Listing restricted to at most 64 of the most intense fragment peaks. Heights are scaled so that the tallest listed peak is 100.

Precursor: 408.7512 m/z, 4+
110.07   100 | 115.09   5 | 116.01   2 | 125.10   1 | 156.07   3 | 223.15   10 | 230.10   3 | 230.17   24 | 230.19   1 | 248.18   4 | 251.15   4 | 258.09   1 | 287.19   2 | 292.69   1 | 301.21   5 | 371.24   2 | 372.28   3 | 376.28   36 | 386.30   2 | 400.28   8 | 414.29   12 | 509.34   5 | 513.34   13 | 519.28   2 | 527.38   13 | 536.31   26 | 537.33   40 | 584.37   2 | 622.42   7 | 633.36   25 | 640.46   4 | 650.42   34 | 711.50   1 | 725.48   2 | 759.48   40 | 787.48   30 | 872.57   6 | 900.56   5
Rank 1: [+229.1629]-GLHLHIVPC[+57.0215]K[+229.1629]
Conf.: 99%
Other possibilities: none
Mods: a TMT 6/10/11-plex tag on the N-terminus, carbamidomethylation on C9 and a TMT 6/10/11-plex tag on K10
Theoretical neutral mass: 1630.9747 Da
Precursor error: +0.6 ppm
Bonds covered: 9 of 9
From protein: WAP, Kazal, immunoglobulin, Kunitz and NTR domain-containing protein 1 (WFIKKN1, Q96NZ8)
Residues: 149-158
Taxon: Homo sapiens
Precursor neutral mass: 1630.976 Da
Order taken from the database: none
Assigned peaks: 110.07 [imm. H]; 223.15 [int(LH-CO)]; 230.10 [int(PC[+57.0215]-CO)]; 230.17 [cleaved tag]; 251.15 [int(LH)]; 258.09 [int(PC[+57.0215])]; 287.19 [b1]; 372.28 [a2]; 376.28 [y1]; 400.28 [b2]; 509.34 [a3]; 519.28 [y2-NH3]; 536.31 [y2]; 537.33 [b3]; 622.42 [a4]; 633.36 [y3]; 650.42 [b4]; 759.48 [a5]; 787.48 [b5]; 872.57 [a6]; 900.56 [b6]

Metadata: Biological source: Homo sapiens. Conditions of this sample: material: secretome (cell culture supernatant). Proteolytic enzyme: trypsin. The peptides were measured on Q Exactive.